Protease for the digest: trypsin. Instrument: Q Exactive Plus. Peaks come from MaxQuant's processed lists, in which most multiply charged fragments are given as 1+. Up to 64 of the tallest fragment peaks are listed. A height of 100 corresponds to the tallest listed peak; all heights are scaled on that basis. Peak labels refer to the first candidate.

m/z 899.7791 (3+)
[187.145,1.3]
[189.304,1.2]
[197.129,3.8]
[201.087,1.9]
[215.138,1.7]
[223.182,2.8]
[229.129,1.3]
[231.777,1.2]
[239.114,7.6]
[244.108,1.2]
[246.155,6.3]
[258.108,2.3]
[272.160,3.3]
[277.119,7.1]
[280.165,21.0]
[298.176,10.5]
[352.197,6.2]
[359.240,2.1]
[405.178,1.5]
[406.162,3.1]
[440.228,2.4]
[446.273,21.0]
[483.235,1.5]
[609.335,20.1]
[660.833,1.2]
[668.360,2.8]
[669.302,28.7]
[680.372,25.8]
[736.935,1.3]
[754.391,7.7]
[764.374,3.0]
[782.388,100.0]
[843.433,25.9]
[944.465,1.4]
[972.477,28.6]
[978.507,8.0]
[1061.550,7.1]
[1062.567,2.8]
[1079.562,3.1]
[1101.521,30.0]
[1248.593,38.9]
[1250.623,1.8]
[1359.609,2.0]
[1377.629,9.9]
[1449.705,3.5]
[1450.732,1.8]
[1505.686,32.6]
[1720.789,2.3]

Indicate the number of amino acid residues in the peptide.
It has 24 residues.

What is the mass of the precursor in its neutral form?
The m/z less the proton mass (1.00728), all multiplied by 3, is 2696.315 Da.

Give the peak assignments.
y2 +AR (246.155), y3 +L (359.240), y4 +S (446.273), y5 +Y (609.335), y6 +A (680.372), y7 +Y (843.433), y8 +E (972.477), y9 +E (1101.521), y10 +F (1248.593), y11 +E (1377.629), y13 +GA (1505.686), b2 +TH (239.114), b3 +L (352.197), b4 +M (483.235), b6 +DA (669.302), b7 +I (782.388), b8(2+) +P (440.228), b9 +V (978.507), b10 +T (1079.562), y2-17 (229.129), y11-18 (1359.609), b7-18 (764.374), b10-18 (1061.550), a7 (754.391), int(TL-28) (187.145), int(PV) (197.129), int(AE) (201.087), int(TL) (215.138), int(GAE) (258.108), int(TLG) (272.160), int(EF) (277.119), int(PVT-18) (280.165), int(PVT) (298.176), int(GAEF) (405.178), int(EFE) (406.162)

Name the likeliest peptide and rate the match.
  THLMDAIPVTLGAEFEEYAYSLAR, 0.99

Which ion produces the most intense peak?
The m/z 782.388 peak is b7, meaning the first 7 residues (THLMDAI), charge 1+.